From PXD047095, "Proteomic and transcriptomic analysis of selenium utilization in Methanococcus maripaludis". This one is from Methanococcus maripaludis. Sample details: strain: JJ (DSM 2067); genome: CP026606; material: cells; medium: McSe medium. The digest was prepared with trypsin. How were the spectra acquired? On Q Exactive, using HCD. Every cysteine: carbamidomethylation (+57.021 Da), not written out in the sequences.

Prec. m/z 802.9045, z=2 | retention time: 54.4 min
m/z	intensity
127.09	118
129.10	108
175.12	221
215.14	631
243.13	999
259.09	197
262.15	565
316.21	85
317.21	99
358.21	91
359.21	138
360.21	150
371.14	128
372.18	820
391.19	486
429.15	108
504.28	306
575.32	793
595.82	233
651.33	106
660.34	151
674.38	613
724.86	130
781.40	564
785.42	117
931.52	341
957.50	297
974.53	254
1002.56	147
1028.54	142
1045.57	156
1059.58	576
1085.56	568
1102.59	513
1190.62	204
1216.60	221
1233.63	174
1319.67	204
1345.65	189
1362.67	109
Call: IEEMGAK(carb)EVAIESR, fairly confident, 90%
PTMs: carbamylation on K7; Chemical formula: C66H113N19O25S; Theoretical neutral mass: 1603.7876 Da; Precursor error: +4.3 ppm; Intensity explained: 69%; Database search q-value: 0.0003; Order not shown by the fragments: I1-E2, K7-E8
Assigned peaks: 175.12 -> y1 | 215.14 -> a2 | 243.13 -> b2 | 259.09 -> int. EE | 262.15 -> y2 | 372.18 -> b3 | 391.19 -> y3 | 504.28 -> y4 | 575.32 -> y5 | 674.38 -> y6 | 785.42 -> y7-H2O | 957.50 -> y8-NH3 | 974.53 -> y8 | 1028.54 -> y9-NH3 | 1045.57 -> y9 | 1085.56 -> y10-NH3 | 1102.59 -> y10 | 1216.60 -> y11-NH3 | 1233.63 -> y11 | 1345.65 -> y12-NH3 | 1362.67 -> y12